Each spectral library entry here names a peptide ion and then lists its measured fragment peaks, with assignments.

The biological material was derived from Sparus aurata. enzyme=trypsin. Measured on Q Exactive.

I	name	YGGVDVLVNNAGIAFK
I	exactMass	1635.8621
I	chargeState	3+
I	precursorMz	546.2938
m/z,height,annotation
120.080,71,Imm-F
129.102,83,y1-H2O
130.086,29,y1-NH3
136.075,100,Imm-Y
143.117,13,internal GI-CO
147.112,58,y1
157.133,9,
159.091,12,
169.133,10,
171.112,9,internal GI
173.128,10,
175.118,24,
183.112,16,y3 2+
185.164,25,internal VL-CO
187.107,13,internal VD-CO
187.143,9,
197.128,15,
200.138,19,
201.122,34,
213.159,13,internal VL
214.117,16,internal VN
215.102,12,internal VD
215.138,12,
221.091,16,b2
229.092,12,internal NN
229.117,26,
230.149,10,
233.091,12,
242.149,25,internal AGI
272.123,9,internal GVD
278.112,19,b3
294.146,13,
294.179,33,y2
328.185,9,internal DVL
329.143,22,internal GGVD
340.123,9,
349.185,12,a4
365.216,42,y3
377.180,11,b4
400.217,9,
428.211,12,
446.202,18,
474.196,19,b5-H2O
492.206,43,b5
535.321,47,y5
563.279,18,a6
573.263,9,b6-H2O
591.274,25,b6
605.289,11,
606.358,28,y6
649.822,10,
674.362,18,
704.358,24,b7
706.360,16,
720.399,24,y7
731.877,12,
803.423,9,b8
817.414,20,y8-NH3
834.442,56,y8
842.431,10,
916.486,12,y9-NH3
933.514,21,y9
965.502,11,
1005.500,10,
$$$$
Probability correct: 0.99

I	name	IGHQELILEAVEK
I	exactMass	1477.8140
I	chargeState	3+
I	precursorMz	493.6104
m/z,height,annotation
102.055,24,Imm-E
104.053,10,
110.071,69,Imm-H
120.080,87,
129.101,60,y1-H2O
130.064,9,
130.085,43,y1-NH3
136.075,100,
143.117,20,a2
147.112,58,y1
157.096,15,
159.091,17,
167.080,22,
171.112,12,b2
173.127,10,
175.118,43,
185.091,27,
187.143,16,
197.127,13,
199.179,17,
201.086,9,
201.122,21,
207.111,61,
209.102,13,
214.633,12,
215.137,24,
227.174,11,
229.116,12,
233.163,12,
235.106,34,
240.132,10,
243.132,18,
244.164,24,
258.143,33,y2-H2O
260.195,9,
276.153,26,y2
280.164,19,
298.174,13,
300.153,13,internal EAV
308.170,9,b3
314.168,17,internal LEA
317.169,11,
325.682,24,
361.196,11,
375.220,13,y3
391.230,11,
428.259,30,
446.259,25,y4
447.229,41,
453.226,9,
499.296,12,
546.294,18,
565.269,38,b5
575.299,32,y5
650.360,9,a6
653.339,60,
678.352,60,b6
688.387,59,y6
716.450,30,
752.406,49,
791.434,19,b7
801.472,13,y7
809.390,10,
888.512,13,
$$$$
Probability correct: 0.99

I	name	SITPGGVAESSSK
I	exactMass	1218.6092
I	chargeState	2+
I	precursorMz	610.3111
m/z,height,annotation
86.097,42,Imm-L/I
91.058,8,
101.071,11,
102.055,16,Imm-E
110.071,47,
112.087,7,
115.087,11,
120.081,9,
129.102,33,y1-H2O
130.086,18,y1-NH3
136.075,8,
138.055,7,
141.065,13,
147.112,25,y1
155.081,13,internal PG
155.092,8,
155.117,7,
157.097,10,internal GV
159.076,9,
167.055,7,
171.112,13,internal VA
173.128,84,a2
175.118,20,
183.112,7,b2-H2O
185.092,14,
196.060,8,
201.123,79,b2
212.102,9,internal PGG
213.087,9,
234.144,9,y2
239.094,17,
240.134,7,
255.144,13,
258.144,7,
259.074,15,
266.124,11,
283.175,11,
285.009,9,
299.061,17,
302.170,22,b3
311.170,8,internal PGGV
355.068,49,
372.157,7,
373.218,9,
408.207,9,y4
422.742,16,
459.728,100,y10 2+
501.247,8,y11-H2O 2+
510.252,24,y11 2+
566.306,9,
587.307,11,
587.817,57,
600.808,18,
608.286,20,y6
632.839,13,
688.374,14,
758.391,9,
764.376,18,y8
821.396,43,y9
829.422,14,
890.428,9,
918.449,76,y10
942.496,7,
1019.495,15,y11
$$$$
Probability correct: 0.99

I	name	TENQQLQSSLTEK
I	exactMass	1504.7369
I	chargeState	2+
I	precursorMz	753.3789
m/z,height,annotation
110.071,18,
129.065,19,
129.102,39,y1-H2O
130.086,17,y1-NH3
132.076,23,
136.075,84,
147.112,39,y1
168.065,16,
175.118,61,
185.092,18,
195.076,15,
203.102,71,a2
212.102,27,
213.086,23,b2-H2O
226.081,21,
230.112,34,
231.097,72,b2
240.097,42,
241.081,20,
243.108,45,
244.092,16,
245.076,24,
258.107,39,
258.144,18,y2-H2O
276.154,23,y2
279.097,24,
312.176,40,
337.113,13,
345.139,22,b3
353.180,14,
354.140,17,
362.165,19,
371.167,23,internal NQQ
377.201,43,y3
411.244,44,
436.184,29,
473.196,27,b4
490.285,13,y4
577.316,24,y5
664.348,69,y6
689.395,35,
693.420,27,
694.421,34,
743.352,100,
749.438,23,
750.441,49,
775.381,26,y7-NH3
792.407,57,y7
836.467,23,
837.472,53,
838.474,58,
905.490,88,y8
966.518,19,
967.518,37,
1016.529,25,y9-NH3
1033.548,49,y9
1081.540,18,
1082.542,36,
1144.570,14,y10-NH3
1161.595,15,y10
1245.607,32,
1246.610,58,
1275.640,13,y11
1276.638,14,y11 isotope
$$$$
Probability correct: 0.99